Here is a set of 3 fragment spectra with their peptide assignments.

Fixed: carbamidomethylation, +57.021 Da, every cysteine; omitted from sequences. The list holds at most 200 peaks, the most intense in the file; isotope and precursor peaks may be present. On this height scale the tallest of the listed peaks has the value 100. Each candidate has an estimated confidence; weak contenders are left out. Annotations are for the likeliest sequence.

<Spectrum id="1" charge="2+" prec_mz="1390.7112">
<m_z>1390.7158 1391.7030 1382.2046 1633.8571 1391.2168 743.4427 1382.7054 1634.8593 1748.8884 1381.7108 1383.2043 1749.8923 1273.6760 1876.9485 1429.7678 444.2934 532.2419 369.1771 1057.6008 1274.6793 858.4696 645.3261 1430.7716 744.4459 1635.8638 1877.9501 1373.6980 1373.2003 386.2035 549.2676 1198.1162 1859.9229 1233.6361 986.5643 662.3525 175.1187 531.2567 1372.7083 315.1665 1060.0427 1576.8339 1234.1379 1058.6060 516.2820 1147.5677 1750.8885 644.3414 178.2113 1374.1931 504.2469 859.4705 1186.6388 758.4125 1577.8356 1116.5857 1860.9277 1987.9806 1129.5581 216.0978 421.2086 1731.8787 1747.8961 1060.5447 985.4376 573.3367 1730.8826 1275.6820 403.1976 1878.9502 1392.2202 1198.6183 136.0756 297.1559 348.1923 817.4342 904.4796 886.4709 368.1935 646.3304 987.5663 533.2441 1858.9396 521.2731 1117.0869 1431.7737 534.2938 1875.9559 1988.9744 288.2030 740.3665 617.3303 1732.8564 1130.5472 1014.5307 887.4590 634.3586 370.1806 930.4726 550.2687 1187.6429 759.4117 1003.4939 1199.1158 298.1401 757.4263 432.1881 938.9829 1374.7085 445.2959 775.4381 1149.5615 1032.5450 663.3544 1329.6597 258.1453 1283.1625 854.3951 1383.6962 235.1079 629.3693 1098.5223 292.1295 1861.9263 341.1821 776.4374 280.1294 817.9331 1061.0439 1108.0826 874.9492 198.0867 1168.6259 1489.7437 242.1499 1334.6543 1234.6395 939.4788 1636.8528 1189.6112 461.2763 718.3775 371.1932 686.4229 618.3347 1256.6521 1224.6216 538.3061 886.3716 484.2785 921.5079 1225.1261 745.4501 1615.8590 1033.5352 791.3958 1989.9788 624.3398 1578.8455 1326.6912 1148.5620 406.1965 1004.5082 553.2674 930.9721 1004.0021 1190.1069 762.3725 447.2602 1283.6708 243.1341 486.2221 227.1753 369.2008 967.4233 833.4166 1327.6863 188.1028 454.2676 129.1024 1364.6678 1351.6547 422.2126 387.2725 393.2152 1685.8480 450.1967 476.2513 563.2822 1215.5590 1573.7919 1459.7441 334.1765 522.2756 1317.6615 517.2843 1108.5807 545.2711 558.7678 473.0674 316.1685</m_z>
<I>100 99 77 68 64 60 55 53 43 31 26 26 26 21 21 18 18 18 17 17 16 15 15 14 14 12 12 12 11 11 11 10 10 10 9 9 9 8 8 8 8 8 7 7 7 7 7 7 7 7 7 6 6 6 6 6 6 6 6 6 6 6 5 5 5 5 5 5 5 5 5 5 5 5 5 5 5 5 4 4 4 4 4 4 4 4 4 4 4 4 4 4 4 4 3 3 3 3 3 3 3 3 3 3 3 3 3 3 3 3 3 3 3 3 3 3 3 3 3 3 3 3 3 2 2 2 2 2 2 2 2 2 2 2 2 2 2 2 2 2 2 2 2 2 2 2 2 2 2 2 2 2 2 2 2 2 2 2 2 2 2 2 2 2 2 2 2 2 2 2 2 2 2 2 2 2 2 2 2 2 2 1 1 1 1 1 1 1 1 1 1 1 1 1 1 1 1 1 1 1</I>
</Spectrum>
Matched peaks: 175.1187 -> y(1), 288.2030 -> y(2), 387.2725 -> y(3), 444.2934 -> y(4), 573.3367 -> y(5), 686.4229 -> y(6), 743.4427 -> y(7), 858.4696 -> y(8), 986.5643 -> y(9), 1057.6008 -> y(10), 1186.6388 -> y(11), 1273.6760 -> y(12), 1429.7678 -> y(14), 1576.8339 -> y(15), 1633.8571 -> y(16), 817.4342 -> y(16) 2+, 1748.8884 -> y(17), 874.9492 -> y(17) 2+, 1876.9485 -> y(18), 938.9829 -> y(18) 2+, 1003.4939 -> y(19) 2+, 1060.0427 -> y(20) 2+, 1116.5857 -> y(21) 2+, 1198.1162 -> y(22) 2+, 1233.6361 -> y(23) 2+, 1283.1625 -> y(24) 2+, 1326.6912 -> y(25) 2+, 216.0978 -> b(2), 315.1665 -> b(3), 386.2035 -> b(4), 549.2676 -> b(5), 662.3525 -> b(6), 775.4381 -> b(7), 904.4796 -> b(8), 1032.5450 -> b(9), 1147.5677 -> b(10), 1351.6547 -> b(12), 1168.6259 -> y(11)-H2O, 1256.6521 -> y(12)-NH3, 1615.8590 -> y(16)-H2O, 1730.8826 -> y(17)-H2O, 1858.9396 -> y(18)-H2O, 1859.9229 -> y(18)-NH3, 930.4726 -> y(18)-NH3 2+, 1987.9806 -> y(19)-H2O, 1108.0826 -> y(21)-NH3 2+, 1189.6112 -> y(22)-NH3 2+, 1224.6216 -> y(23)-H2O 2+, 1317.6615 -> y(25)-H2O 2+, 198.0867 -> b(2)-H2O, 297.1559 -> b(3)-H2O, 298.1401 -> b(3)-NH3, 368.1935 -> b(4)-H2O, 369.1771 -> b(4)-NH3, 531.2567 -> b(5)-H2O, 532.2419 -> b(5)-NH3, 644.3414 -> b(6)-H2O, 645.3261 -> b(6)-NH3, 757.4263 -> b(7)-H2O, 758.4125 -> b(7)-NH3, 886.4709 -> b(8)-H2O, 887.4590 -> b(8)-NH3, 1014.5307 -> b(9)-H2O, 1129.5581 -> b(10)-H2O, 1130.5472 -> b(10)-NH3, 1489.7437 -> b(14)-H2O, 188.1028 -> a(2), 521.2731 -> a(5), 634.3586 -> a(6), 1381.7108 -> precursor-H2O 2+, 1382.2046 -> precursor-NH3 2+, 1390.7158 -> precursor 2+, 227.1753 -> int IL, 235.1079 -> int AY, 243.1341 -> int LE, 258.1453 -> int SVA, 334.1765 -> int VAY, 348.1923 -> int AYI, 371.1932 -> int LEQ, 421.2086 -> int SVAY, 447.2602 -> int VAYI, 461.2763 -> int AYIL, 484.2785 -> int ILEQ, 486.2221 -> int LEQN[+0.9840], 136.0756 -> imm Y, 316.1685 -> b(3) isotope, 369.2008 -> b(4)-H2O isotope, 370.1806 -> b(4)-NH3 isotope, 422.2126 -> int SVAY isotope, 445.2959 -> y(4) isotope, 522.2756 -> a(5) isotope, 533.2441 -> b(5)-NH3 isotope, 550.2687 -> b(5) isotope, 646.3304 -> b(6)-NH3 isotope, 663.3544 -> b(6) isotope, 744.4459 -> y(7) isotope, 745.4501 -> y(7) 2nd isotope, 759.4117 -> b(7)-NH3 isotope, 776.4374 -> b(7) isotope, 817.9331 -> y(16) 2+ isotope, 859.4705 -> y(8) isotope, 930.9721 -> y(18)-NH3 2+ isotope, 939.4788 -> y(18) 2+ isotope, 987.5663 -> y(9) isotope, 1004.0021 -> y(19) 2+ isotope, 1004.5082 -> y(19) 2+ 2nd isotope, 1033.5352 -> b(9) isotope, 1058.6060 -> y(10) isotope, 1060.5447 -> y(20) 2+ isotope, 1061.0439 -> y(20) 2+ 2nd isotope, 1108.5807 -> y(21)-NH3 2+ isotope, 1117.0869 -> y(21) 2+ isotope, 1148.5620 -> b(10) isotope, 1187.6429 -> y(11) isotope, 1190.1069 -> y(22)-NH3 2+ isotope, 1198.6183 -> y(22) 2+ isotope, 1199.1158 -> y(22) 2+ 2nd isotope, 1225.1261 -> y(23)-H2O 2+ isotope, 1234.1379 -> y(23) 2+ isotope, 1234.6395 -> y(23) 2+ 2nd isotope, 1274.6793 -> y(12) isotope, 1275.6820 -> y(12) 2nd isotope, 1283.6708 -> y(24) 2+ isotope, 1382.7054 -> precursor-NH3 2+ isotope, 1383.2043 -> precursor-NH3 2+ 2nd isotope, 1383.6962 -> precursor-NH3 2+ 3rd isotope, 1391.2168 -> precursor 2+ isotope, 1391.7030 -> precursor 2+ 2nd isotope, 1392.2202 -> precursor 2+ 3rd isotope, 1430.7716 -> y(14) isotope, 1431.7737 -> y(14) 2nd isotope, 1577.8356 -> y(15) isotope, 1578.8455 -> y(15) 2nd isotope, 1634.8593 -> y(16) isotope, 1635.8638 -> y(16) 2nd isotope, 1636.8528 -> y(16) 3rd isotope, 1731.8787 -> y(17)-H2O isotope, 1732.8564 -> y(17)-H2O 2nd isotope, 1749.8923 -> y(17) isotope, 1750.8885 -> y(17) 2nd isotope, 1860.9277 -> y(18)-NH3 isotope, 1861.9263 -> y(18)-NH3 2nd isotope, 1877.9501 -> y(18) isotope, 1878.9502 -> y(18) 2nd isotope, 1988.9744 -> y(19)-H2O isotope, 1989.9788 -> y(19)-H2O 2nd isotope
Match: QSVAYILEQN[+0.9840]GFGVSEAKDGLEGVLR, near certain
Molecular formula: C122H194N32O42
Explained intensity: 89%
Observed mass: 2779.408 Da
Residues the ladder does not order: G13-V14

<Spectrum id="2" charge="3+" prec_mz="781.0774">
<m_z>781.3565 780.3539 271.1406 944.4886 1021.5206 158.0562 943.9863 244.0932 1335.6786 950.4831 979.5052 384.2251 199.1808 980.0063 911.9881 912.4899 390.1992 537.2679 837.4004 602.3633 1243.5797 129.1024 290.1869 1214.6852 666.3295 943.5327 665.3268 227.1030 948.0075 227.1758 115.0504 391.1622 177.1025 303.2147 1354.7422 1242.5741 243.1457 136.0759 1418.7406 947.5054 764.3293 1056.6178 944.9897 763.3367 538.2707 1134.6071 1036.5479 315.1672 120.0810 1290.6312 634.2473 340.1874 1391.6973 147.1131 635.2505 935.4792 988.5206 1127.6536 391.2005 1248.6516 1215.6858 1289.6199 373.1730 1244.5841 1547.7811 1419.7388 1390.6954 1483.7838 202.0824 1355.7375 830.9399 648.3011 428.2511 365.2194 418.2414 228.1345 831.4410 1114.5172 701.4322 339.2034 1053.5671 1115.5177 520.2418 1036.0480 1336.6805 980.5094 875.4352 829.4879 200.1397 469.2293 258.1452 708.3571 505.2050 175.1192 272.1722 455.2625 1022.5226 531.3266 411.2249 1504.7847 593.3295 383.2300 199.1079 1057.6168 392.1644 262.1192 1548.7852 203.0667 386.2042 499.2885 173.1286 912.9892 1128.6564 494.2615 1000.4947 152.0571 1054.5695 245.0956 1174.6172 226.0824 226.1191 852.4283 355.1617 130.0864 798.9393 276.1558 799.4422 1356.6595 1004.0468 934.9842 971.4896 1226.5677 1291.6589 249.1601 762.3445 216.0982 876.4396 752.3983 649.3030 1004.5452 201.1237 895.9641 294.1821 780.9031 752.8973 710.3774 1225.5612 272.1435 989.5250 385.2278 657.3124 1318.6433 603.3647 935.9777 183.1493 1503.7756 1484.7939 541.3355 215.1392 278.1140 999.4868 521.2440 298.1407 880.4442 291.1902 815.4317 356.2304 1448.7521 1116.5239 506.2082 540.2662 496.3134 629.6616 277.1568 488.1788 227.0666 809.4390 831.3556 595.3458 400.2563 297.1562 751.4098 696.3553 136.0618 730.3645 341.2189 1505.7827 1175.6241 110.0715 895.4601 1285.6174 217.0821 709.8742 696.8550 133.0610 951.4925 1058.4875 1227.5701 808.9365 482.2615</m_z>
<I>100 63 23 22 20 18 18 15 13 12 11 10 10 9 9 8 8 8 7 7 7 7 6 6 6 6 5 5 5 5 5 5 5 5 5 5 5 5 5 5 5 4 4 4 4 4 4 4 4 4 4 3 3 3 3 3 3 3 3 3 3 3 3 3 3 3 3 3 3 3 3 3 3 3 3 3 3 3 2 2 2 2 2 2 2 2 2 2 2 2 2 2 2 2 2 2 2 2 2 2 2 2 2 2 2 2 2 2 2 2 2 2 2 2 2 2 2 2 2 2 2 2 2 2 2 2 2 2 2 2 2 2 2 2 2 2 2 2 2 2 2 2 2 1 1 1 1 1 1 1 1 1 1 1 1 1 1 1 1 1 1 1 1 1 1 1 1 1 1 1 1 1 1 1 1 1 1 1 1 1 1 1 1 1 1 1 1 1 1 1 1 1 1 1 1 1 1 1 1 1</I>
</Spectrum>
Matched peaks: 147.1131 -> y(1), 303.2147 -> y(2), 418.2414 -> y(3), 531.3266 -> y(4), 602.3633 -> y(5), 701.4322 -> y(6), 829.4879 -> y(7), 943.5327 -> y(8), 1056.6178 -> y(9), 1127.6536 -> y(10), 1214.6852 -> y(11), 1418.7406 -> y(13), 709.8742 -> y(13) 2+, 1547.7811 -> y(14), 830.9399 -> y(15) 2+, 895.4601 -> y(16) 2+, 943.9863 -> y(17) 2+, 979.5052 -> y(18) 2+, 1036.0480 -> y(19) 2+, 129.1024 -> y(1)-H2O, 130.0864 -> y(1)-NH3, 1354.7422 -> y(13)-CH4SO, 1483.7838 -> y(14)-CH4SO, 798.9393 -> y(15)-CH4SO 2+, 911.9881 -> y(17)-CH4SO 2+, 934.9842 -> y(17)-H2O 2+, 935.4792 -> y(17)-NH3 2+, 947.5054 -> y(18)-CH4SO 2+, 1004.0468 -> y(19)-CH4SO 2+, 298.1407 -> int APE, 340.1874 -> int PEL, 386.2042 -> int SALN, 411.2249 -> int IAPE, 455.2625 -> int LNQV, 469.2293 -> int PELE, 603.3647 -> y(5) isotope, 710.3774 -> y(13) 2+ isotope, 799.4422 -> y(15)-CH4SO 2+ isotope, 831.4410 -> y(15) 2+ isotope, 895.9641 -> y(16) 2+ isotope, 912.4899 -> y(17)-CH4SO 2+ isotope, 912.9892 -> y(17)-CH4SO 2+ 2nd isotope, 935.9777 -> y(17)-NH3 2+ isotope, 944.4886 -> y(17) 2+ isotope, 944.9897 -> y(17) 2+ 2nd isotope, 948.0075 -> y(18)-CH4SO 2+ isotope, 980.0063 -> y(18) 2+ isotope, 980.5094 -> y(18) 2+ 2nd isotope, 1004.5452 -> y(19)-CH4SO 2+ isotope, 1036.5479 -> y(19) 2+ isotope, 1057.6168 -> y(9) isotope, 1128.6564 -> y(10) isotope, 1215.6858 -> y(11) isotope, 1355.7375 -> y(13)-CH4SO isotope, 1419.7388 -> y(13) isotope, 1484.7939 -> y(14)-CH4SO isotope, 1548.7852 -> y(14) isotope
Match: [+42.0106]-N[+0.9840]IIAPELEGM[+15.9949]SALNQVAIDRK, near certain
Molecular formula: C100H169N27O35S
Explained intensity: 27%
Observed mass: 2340.210 Da
Residues the ladder does not order: N1-I2, G9-M10

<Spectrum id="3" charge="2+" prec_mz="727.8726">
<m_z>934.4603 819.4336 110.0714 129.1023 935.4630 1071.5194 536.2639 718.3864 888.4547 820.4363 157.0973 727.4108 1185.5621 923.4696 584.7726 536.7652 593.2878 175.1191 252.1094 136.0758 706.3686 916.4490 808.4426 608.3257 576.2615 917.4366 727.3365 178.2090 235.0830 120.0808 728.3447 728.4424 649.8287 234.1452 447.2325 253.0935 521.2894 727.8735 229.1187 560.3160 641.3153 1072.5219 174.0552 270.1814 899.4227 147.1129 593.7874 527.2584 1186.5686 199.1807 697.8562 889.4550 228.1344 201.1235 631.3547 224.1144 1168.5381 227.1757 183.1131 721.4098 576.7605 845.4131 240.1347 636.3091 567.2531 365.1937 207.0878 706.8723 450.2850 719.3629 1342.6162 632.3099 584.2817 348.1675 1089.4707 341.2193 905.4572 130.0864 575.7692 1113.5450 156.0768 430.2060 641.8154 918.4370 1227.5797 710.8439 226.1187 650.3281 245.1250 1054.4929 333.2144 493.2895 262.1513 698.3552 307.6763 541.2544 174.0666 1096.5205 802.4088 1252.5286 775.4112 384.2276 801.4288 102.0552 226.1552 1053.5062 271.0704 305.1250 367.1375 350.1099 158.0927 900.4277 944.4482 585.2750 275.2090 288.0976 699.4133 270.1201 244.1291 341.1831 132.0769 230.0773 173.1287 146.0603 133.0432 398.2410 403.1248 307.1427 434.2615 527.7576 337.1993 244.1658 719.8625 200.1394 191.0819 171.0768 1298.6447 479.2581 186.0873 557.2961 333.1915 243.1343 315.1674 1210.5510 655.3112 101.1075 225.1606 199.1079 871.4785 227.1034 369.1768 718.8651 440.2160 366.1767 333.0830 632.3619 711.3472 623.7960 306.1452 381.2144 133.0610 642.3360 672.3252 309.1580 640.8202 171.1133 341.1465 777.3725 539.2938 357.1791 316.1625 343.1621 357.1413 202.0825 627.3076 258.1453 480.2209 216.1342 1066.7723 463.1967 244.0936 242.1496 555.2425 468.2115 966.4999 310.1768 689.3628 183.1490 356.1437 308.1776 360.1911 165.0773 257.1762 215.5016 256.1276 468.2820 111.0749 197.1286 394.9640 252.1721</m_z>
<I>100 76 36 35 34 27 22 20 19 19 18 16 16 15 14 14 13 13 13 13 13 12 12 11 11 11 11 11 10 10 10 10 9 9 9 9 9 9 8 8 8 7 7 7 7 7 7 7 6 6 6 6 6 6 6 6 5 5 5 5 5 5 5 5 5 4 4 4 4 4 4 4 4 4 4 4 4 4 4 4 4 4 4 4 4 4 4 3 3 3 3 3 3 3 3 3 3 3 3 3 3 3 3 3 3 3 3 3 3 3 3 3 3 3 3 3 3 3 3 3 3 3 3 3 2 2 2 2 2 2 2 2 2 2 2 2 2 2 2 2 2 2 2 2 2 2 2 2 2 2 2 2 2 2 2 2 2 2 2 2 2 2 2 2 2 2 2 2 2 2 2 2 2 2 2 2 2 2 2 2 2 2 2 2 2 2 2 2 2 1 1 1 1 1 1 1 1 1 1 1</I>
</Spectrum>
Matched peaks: 175.1191 -> y(1), 262.1513 -> y(2), 333.1915 -> y(3), 447.2325 -> y(4), 560.3160 -> y(5), 631.3547 -> y(6), 718.3864 -> y(7), 819.4336 -> y(8), 934.4603 -> y(9), 1071.5194 -> y(10), 536.2639 -> y(10) 2+, 1185.5621 -> y(11), 593.2878 -> y(11) 2+, 1298.6447 -> y(12), 649.8287 -> y(12) 2+, 158.0927 -> y(1)-NH3, 245.1250 -> y(2)-NH3, 316.1625 -> y(3)-NH3, 430.2060 -> y(4)-NH3, 801.4288 -> y(8)-H2O, 802.4088 -> y(8)-NH3, 916.4490 -> y(9)-H2O, 917.4366 -> y(9)-NH3, 1053.5062 -> y(10)-H2O, 1054.4929 -> y(10)-NH3, 527.2584 -> y(10)-H2O 2+, 1168.5381 -> y(11)-NH3, 584.2817 -> y(11)-H2O 2+, 584.7726 -> y(11)-NH3 2+, 640.8202 -> y(12)-H2O 2+, 641.3153 -> y(12)-NH3 2+, 718.8651 -> precursor-NH3 2+, 186.0873 -> int NA, 200.1394 -> int IN-CO, 224.1144 -> int NH-CO, 228.1344 -> int IN, 252.1094 -> int NH, 253.0935 -> int HN[+0.9840], 365.1937 -> int INH, 367.1375 -> int NHN[+0.9840], 480.2209 -> int INHN[+0.9840], 110.0714 -> imm H, 111.0749 -> imm H isotope, 527.7576 -> y(10)-H2O 2+ isotope, 536.7652 -> y(10) 2+ isotope, 585.2750 -> y(11)-NH3 2+ isotope, 593.7874 -> y(11) 2+ isotope, 632.3619 -> y(6) isotope, 641.8154 -> y(12)-NH3 2+ isotope, 650.3281 -> y(12) 2+ isotope, 719.3629 -> precursor-NH3 2+ isotope, 719.8625 -> precursor-NH3 2+ 2nd isotope, 820.4363 -> y(8) isotope, 918.4370 -> y(9)-NH3 isotope, 935.4630 -> y(9) isotope, 1072.5219 -> y(10) isotope, 1186.5686 -> y(11) isotope
Match: [+42.0106]-IINHN[+0.9840]TSAINASR as its M+1 isotope, near certain
Molecular formula: C60H100N20O22
Explained intensity: 50%
Observed mass: 1453.731 Da (M+1 peak)
Residues the ladder does not order: none

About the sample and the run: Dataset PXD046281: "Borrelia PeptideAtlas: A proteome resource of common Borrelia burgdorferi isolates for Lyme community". Sample from Borreliella burgdorferi. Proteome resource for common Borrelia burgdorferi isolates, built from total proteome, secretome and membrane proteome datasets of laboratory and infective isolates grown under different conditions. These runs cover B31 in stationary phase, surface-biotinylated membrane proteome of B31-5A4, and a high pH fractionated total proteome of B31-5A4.